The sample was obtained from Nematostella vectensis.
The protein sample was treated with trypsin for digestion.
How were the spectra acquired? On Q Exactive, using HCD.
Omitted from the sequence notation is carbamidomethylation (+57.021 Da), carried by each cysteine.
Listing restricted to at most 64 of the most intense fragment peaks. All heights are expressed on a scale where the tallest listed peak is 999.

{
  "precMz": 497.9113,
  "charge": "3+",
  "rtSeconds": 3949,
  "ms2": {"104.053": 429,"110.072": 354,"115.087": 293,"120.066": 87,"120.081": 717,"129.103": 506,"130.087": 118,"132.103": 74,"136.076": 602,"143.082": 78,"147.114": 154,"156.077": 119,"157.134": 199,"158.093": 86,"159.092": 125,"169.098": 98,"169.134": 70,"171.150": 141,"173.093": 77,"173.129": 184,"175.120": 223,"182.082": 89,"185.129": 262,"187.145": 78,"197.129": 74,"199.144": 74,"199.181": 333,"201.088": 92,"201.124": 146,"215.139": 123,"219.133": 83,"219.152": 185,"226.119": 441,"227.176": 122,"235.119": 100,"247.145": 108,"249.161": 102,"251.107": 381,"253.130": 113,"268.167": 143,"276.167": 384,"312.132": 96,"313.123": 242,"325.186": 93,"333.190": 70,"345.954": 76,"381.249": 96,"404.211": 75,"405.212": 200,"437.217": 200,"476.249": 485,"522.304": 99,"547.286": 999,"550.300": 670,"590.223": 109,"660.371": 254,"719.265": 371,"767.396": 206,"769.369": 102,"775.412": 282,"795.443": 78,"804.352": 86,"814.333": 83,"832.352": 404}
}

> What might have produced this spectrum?
SSHYDELLAAETR - 99%

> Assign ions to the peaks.
y(1) +R = 175.120 | y(2) +T = 276.167 | y(3) +E = 405.212 | y(4) +A = 476.249 | y(5) +A = 547.286 | y(6) +L = 660.371 | b(3) +SSH = 312.132 | b(5) +YD = 590.223 | b(6) +E = 719.265 | b(7) +L = 832.352 | y(1)-NH3 = 158.093 | b(7)-H2O = 814.333 | a(7) = 804.352 | Imm-H = 110.072 | Imm-Y = 136.076